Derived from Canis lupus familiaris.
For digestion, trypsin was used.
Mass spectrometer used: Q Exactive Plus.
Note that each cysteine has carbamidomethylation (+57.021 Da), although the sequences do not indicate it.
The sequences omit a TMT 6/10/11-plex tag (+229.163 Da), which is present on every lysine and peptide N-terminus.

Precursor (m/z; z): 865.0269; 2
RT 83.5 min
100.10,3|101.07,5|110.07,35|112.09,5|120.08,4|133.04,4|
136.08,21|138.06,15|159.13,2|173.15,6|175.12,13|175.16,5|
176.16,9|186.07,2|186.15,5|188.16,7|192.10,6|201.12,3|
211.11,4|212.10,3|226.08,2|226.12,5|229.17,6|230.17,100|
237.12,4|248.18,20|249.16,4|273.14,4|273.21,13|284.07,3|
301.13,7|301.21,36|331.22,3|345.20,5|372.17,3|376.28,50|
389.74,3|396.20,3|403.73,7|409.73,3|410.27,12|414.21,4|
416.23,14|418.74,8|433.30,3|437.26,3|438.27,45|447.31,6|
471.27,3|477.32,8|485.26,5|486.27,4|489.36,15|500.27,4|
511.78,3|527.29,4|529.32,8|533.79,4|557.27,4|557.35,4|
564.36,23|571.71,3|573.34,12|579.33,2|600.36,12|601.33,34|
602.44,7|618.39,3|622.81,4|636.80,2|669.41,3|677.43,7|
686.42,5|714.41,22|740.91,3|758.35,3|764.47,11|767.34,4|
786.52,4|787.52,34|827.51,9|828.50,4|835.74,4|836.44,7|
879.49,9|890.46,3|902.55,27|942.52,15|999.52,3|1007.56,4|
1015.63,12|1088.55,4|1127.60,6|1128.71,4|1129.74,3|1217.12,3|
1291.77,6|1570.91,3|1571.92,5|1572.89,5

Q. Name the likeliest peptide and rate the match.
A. AHYILN[Deamidated]GQILK (99%)

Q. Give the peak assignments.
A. whole tag = 230.17 | y1 = 376.28 | b2 = 438.27 | b1 = 301.21 | imm H = 110.07 | y5 = 787.52 | b3 = 601.33 | y6 = 902.55 | b4 = 714.41 | imm Y = 136.08 | b6 = 942.52 | y2 = 489.36 | a1 = 273.21 | a3 = 573.34 | y7 = 1015.63 | a2 = 410.27 | b5 = 827.51 | y3 = 602.44 | internal-HY = 301.13 | y9 = 1291.77 | b8 = 1127.60 | a4 = 686.42 | imm Q = 101.07 | b7²⁺ = 500.27 | y8 = 1128.71